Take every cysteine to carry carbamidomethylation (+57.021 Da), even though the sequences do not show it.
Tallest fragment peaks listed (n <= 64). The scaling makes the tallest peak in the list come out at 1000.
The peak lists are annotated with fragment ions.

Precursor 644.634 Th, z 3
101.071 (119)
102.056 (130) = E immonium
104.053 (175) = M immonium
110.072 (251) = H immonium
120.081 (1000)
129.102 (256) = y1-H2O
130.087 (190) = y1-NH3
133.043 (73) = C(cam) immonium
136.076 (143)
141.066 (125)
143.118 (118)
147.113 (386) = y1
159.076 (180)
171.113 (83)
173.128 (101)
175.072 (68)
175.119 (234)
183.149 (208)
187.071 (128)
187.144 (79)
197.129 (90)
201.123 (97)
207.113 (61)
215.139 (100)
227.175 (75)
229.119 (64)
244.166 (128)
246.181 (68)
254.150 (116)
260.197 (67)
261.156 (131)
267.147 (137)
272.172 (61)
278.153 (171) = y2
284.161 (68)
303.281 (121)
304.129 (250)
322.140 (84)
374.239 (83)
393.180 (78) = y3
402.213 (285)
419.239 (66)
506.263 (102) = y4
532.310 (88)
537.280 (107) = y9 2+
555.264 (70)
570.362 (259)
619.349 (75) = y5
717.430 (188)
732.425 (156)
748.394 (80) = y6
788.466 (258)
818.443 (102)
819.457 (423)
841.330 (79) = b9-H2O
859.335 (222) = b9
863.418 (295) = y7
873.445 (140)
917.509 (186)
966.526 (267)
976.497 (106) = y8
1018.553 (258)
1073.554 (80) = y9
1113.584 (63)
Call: GSTHTACSGPIDELLDMK
Confidence: firm
Other contenders: none found
Formula: C79H130N22O30S2; Backbone bonds with an ion: 9 of 17; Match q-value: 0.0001; Protein match: Islet cell autoantigen 1 (ICA1, Q05084); Location: 332-349; Species: Homo sapiens; Observed mass: 1930.880 Da; Stretches of unproven order: G1-G9
Likely co-fragmented peptide: GTLTEAFPVLGGK (2+, m/z 645.36): 159.08 [b2], 261.16 [y3], 374.24 [y4], 570.36 [y6], 717.43 [y7], 788.47 [y8], 917.51 [y9], 1018.55 [y10]

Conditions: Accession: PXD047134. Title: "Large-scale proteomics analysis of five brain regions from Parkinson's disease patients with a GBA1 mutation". Species of origin: Homo sapiens. Sample conditions: material: brain tissue; clinical group: idiopathic Parkinson's disease. Digestion protease: trypsin. Peptides were fragmented with HCD and the spectra were recorded on Q Exactive HF.